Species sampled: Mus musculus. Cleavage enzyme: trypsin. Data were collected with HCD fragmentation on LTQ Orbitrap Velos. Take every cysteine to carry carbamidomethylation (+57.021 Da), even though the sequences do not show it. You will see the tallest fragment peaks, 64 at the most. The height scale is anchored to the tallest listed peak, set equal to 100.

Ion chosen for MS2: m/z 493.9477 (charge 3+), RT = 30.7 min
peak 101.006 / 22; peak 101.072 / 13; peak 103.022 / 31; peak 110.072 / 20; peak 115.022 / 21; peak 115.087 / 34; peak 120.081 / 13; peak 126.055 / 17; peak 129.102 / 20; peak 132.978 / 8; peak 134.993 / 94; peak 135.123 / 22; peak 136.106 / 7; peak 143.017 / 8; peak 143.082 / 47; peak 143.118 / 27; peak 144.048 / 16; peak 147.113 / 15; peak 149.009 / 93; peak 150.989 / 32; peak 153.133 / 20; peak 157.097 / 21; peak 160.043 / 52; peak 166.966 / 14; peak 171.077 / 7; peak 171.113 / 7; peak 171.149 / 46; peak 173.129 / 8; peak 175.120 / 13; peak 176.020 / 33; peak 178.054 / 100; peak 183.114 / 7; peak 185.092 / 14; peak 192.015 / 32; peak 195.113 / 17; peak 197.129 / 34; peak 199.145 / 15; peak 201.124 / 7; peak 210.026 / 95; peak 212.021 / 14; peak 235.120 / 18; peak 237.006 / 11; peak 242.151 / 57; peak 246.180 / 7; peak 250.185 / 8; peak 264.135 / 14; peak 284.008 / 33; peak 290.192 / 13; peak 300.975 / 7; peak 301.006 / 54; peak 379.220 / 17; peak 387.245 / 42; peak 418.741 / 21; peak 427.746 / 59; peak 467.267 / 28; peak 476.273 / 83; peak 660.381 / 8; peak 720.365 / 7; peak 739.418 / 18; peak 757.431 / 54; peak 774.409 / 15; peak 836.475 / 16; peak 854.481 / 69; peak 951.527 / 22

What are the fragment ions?
153.133  y1
290.192  y2
387.245  y3
660.381  y6
757.431  y7
379.220  y7²⁺
854.481  y8
427.746  y8²⁺
476.273  y9²⁺
143.082  b2
242.151  b3
135.123  y1-H2O
136.106  y1-NH3
739.418  y7-H2O
836.475  y8-H2O
418.741  y8-H2O²⁺
467.267  y9-H2O²⁺
115.087  a2
110.072  imm(H)

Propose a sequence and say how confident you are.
{"AAVVTSPPPTTAPHK[Label:13C(6)]": "99%"}